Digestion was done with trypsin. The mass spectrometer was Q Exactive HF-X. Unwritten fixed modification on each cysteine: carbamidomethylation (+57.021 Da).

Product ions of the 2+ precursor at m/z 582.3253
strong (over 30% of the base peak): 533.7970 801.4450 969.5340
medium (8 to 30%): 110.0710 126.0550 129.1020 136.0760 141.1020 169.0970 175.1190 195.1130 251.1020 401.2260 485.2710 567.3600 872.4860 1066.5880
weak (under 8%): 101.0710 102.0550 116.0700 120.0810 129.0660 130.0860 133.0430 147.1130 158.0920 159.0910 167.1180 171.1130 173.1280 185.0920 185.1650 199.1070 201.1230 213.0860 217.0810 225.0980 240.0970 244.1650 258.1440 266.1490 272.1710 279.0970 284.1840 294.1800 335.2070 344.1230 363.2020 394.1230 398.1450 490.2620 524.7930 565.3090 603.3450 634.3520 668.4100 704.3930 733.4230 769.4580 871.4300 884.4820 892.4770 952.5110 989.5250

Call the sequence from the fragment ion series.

The precursor is at m/z 582.3253, its charge is 2+, and its neutral mass is 1162.636 Da.

In the y series, reading runs from the C-terminus and begins at water plus a proton (19.018):
y1 175.1190: +156.1012 = R
y ion 490.2620: +315.1430 = a stretch of undetermined residues
y ion 603.3450: +113.0830 = L/I
y ion 704.3930: +101.0480 = T
y ion 801.4450: +97.0520 = P
y ion 872.4860: +71.0410 = A
y ion 969.5340: +97.0480 = P
y ion 1066.5880: +97.0540 = P
Spacing between the final y ion and MH+: 97.06 = P

b series, read from the N-terminus, beginning at a proton (1.007):
b2 195.1130: +194.1057 = possibly P + P
b4 363.2020: +168.0890 = tentatively A + P, order unknown
b ion 989.5250: +626.3230 = a stretch of undetermined residues
From the final b ion to the whole peptide (MH+ minus water): 156.11 = R

That gives PPPAPTL[315.1430 Da]R; these steps do not settle the rest. L = Leu or Ile.

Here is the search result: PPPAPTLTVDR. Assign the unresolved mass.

- TVD: calculated 315.143, observed 315.1430
Whole peptide: calculated 1162.635 Da, measured 1162.636.

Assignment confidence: very strong
Peak assignments: internal PA-CO = 141.1020, y1-NH3 = 158.0920, a2 = 167.1180, internal PA = 169.0970, internal PT-CO = 171.1130, internal TV-CO = 173.1280, y1 = 175.1190, b2 = 195.1130, internal PT = 199.1070, internal TV = 201.1230, internal PPA = 266.1490, a4 = 335.2070, b4 = 363.2020, y7²⁺ = 401.2260, y9²⁺ = 485.2710, y4 = 490.2620, y10-H2O²⁺ = 524.7930, y10²⁺ = 533.7970, y5 = 603.3450, y6 = 704.3930, y7 = 801.4450, y8 = 872.4860, y9-NH3 = 952.5110, y9 = 969.5340, b10 = 989.5250, y10 = 1066.5880